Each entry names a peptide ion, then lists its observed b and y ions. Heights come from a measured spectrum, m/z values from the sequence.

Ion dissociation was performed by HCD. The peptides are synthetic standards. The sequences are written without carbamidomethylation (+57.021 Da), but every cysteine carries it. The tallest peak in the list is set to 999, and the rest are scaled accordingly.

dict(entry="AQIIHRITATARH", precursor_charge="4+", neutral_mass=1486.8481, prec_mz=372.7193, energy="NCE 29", mz_array=np.array([156.077, 156.593, 192.111, 200.103, 242.635, 278.154, 309.182, 311.859, 312.178, 313.187, 328.677, 354.869, 383.215, 392.563, 392.900, 416.761, 430.258, 463.270, 472.944, 484.263, 502.804, 531.799, 555.300, 588.341, 588.846, 644.883, 656.347, 769.432]), intensity_array=np.array([145, 2, 10, 279, 47, 22, 133, 3, 29, 25, 9, 360, 117, 215, 118, 2, 94, 716, 3, 129, 7, 999, 92, 409, 230, 15, 56, 32]), ann=["y1", "y2++", "y3++", "b2", "y4++", "y5++", "y8+++", "b8+++", "y2", "b3", "y6++", "y9+++", "y3", "y10+++", "b11+++", "b7++", "y11+++", "y8++", "y12+++", "y4", "b9++", "y9++", "y5", "y10++", "b11++", "y11++", "y6", "y7"])

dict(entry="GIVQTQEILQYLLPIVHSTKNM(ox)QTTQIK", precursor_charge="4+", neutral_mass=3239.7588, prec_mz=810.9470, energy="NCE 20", mz_array=np.array([147.113, 171.113, 270.181, 398.240, 499.287, 581.314, 619.008, 627.346, 648.335, 711.057, 756.389, 766.398, 791.438, 822.941, 829.133, 869.473, 871.467, 872.147, 914.833, 928.009, 948.516, 984.551, 991.202, 1024.225, 1066.083, 1110.615, 1130.112, 1186.654, 1273.679]), intensity_array=np.array([30, 267, 300, 84, 95, 340, 120, 90, 55, 80, 159, 62, 297, 109, 138, 108, 999, 181, 312, 290, 440, 269, 309, 120, 186, 254, 109, 115, 60]), ann=["y1", "b2", "b3", "b4", "b5", "y15+++", "y16+++", "b6", "y11++", "y18+++", "b7", "y13++", "y20+++", "y14++", "y21+++", "b8", "y15++", "y22+++", "y23+++", "y16++", "y24+++", "y17++", "y25+++", "y26+++", "y18++", "b10", "y19++", "y20++", "b11"])

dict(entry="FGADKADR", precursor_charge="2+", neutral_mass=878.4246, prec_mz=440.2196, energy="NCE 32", mz_array=np.array([175.119, 205.097, 338.175, 361.183, 366.685, 489.278, 604.305, 732.363]), intensity_array=np.array([473, 431, 365, 329, 999, 294, 305, 672]), ann=["y1", "b2", "y6++", "y3", "y7++", "y4", "y5", "y7"])

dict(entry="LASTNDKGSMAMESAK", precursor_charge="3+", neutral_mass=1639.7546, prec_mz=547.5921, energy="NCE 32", mz_array=np.array([147.113, 185.128, 218.150, 272.160, 305.182, 384.175, 434.225, 520.249, 565.265, 577.763, 634.784, 636.302, 685.308, 728.824, 764.343, 767.343, 854.375, 911.396, 1039.491, 1154.518, 1268.561]), intensity_array=np.array([101, 307, 72, 12, 149, 8, 87, 64, 104, 42, 145, 133, 169, 999, 618, 61, 64, 270, 65, 45, 24]), ann=["y1", "b2", "y2", "b3", "y3", "y7++", "y4", "y10++", "y5", "y11++", "y12++", "y6", "y13++", "y14++", "y15++", "y7", "y8", "y9", "y10", "y11", "y12"])

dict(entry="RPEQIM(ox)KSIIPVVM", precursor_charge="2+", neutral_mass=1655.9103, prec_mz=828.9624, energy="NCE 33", mz_array=np.array([150.058, 249.127, 254.161, 445.248, 493.758, 550.300, 606.842, 624.346, 655.368, 704.903, 754.437, 771.382, 899.477, 1099.593, 1212.677]), intensity_array=np.array([74, 503, 76, 860, 166, 158, 127, 117, 154, 270, 231, 201, 103, 250, 999]), ann=["y1", "y2", "b2", "y4", "b8++", "b9++", "b10++", "b5", "b11++", "b12++", "b13++", "b6", "b7", "b9", "b10"])

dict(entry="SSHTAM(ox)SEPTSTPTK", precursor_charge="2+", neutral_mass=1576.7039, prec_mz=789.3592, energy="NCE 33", mz_array=np.array([147.113, 312.130, 345.213, 413.178, 702.327, 731.393, 847.325, 947.468, 1165.541]), intensity_array=np.array([265, 499, 999, 334, 257, 361, 308, 325, 307]), ann=["y1", "b3", "y3", "b4", "y13++", "y7", "b8", "y9", "y11"])